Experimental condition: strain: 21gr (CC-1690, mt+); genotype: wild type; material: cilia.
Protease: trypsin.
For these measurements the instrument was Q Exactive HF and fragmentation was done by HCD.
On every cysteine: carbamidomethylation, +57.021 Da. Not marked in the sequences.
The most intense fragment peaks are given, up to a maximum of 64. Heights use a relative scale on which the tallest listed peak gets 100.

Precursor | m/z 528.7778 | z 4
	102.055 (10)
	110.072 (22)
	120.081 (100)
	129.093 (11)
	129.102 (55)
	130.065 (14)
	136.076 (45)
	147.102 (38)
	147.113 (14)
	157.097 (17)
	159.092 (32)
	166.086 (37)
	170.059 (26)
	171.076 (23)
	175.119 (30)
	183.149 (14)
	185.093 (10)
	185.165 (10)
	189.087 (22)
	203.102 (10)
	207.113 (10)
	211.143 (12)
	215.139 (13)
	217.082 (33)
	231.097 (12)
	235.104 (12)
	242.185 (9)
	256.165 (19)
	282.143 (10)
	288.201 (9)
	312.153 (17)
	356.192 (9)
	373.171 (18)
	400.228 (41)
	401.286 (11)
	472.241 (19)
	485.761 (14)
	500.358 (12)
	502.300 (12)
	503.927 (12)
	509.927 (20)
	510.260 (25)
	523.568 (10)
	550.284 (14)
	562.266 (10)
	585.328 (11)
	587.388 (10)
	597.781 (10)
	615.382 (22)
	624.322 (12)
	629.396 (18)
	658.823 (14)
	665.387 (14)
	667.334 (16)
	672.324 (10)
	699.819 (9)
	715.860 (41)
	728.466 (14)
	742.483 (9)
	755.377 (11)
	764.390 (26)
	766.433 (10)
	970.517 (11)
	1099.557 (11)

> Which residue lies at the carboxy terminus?
R, that is, arginine.

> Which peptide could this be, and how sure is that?
TDVGVLPPSFEGFTHKPQR [0.99]

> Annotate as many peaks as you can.
175.119: y1 +R; 400.228: y3 +PQ; 665.387: y5 +HK; 766.433: y6 +T; 970.517: y8 +GF; 485.761: y8++; 1099.557: y9 +E; 550.284: y9++; 667.334: y11++ +SF; 715.860: y12++ +P; 764.390: y13++ +P; 509.927: y13+++; 217.082: b2 +TD; 373.171: b4 +VG; 472.241: b5 +V; 585.328: b6 +L; 658.823: y11-NH3++; 755.377: y13-H2O++; 189.087: a2; 129.102: int. VG-CO; 157.097: int. VG; 183.149: int. LP-CO; 185.093: int. PS; 211.143: int. LP; 256.165: int. VGV; 282.143: int. PPS; 102.055: Imm-E; 110.072: Imm-H; 120.081: Imm-F; 510.260: y13+++ isotope

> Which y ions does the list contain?
y1, y3, y5, y6, y8, y9, y11, y12 and y13.